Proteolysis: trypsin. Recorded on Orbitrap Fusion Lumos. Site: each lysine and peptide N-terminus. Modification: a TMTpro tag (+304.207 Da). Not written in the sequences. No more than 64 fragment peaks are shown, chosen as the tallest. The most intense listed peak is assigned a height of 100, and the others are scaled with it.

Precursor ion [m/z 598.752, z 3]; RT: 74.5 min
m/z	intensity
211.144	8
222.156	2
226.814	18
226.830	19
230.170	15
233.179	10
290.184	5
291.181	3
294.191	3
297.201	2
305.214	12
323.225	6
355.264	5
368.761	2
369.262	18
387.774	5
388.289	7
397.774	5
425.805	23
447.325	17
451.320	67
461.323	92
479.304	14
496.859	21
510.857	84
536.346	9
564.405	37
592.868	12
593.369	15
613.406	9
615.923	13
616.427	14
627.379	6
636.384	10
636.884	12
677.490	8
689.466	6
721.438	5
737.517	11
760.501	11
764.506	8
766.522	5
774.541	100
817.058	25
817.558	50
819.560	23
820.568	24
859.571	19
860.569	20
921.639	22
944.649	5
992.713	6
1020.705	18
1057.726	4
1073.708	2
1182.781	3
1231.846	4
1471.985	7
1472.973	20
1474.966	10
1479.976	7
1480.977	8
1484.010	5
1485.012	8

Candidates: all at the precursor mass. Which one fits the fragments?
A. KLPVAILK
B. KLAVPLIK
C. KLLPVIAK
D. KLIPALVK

Option B, KLAVPLIK. The b and y ions that match come to 9 for A, 15 for B, 6 for C and 6 for D.

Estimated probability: 99%
Marked peaks: int(PL) at 211.144; cleaved tag at 305.214; b1^2 at 369.262; y4^2 at 387.774; b2^2 at 425.805; y1 at 451.320; b3^2 at 461.323; b4^2 at 510.857; y2 at 564.405; b6^2 at 615.923; b6^2 iso1 at 616.427; y3 at 677.490; b1 at 737.517; y4 at 774.541; b3 at 921.639; y6 at 944.649; a4 at 992.713; b4 at 1020.705; y7 at 1057.726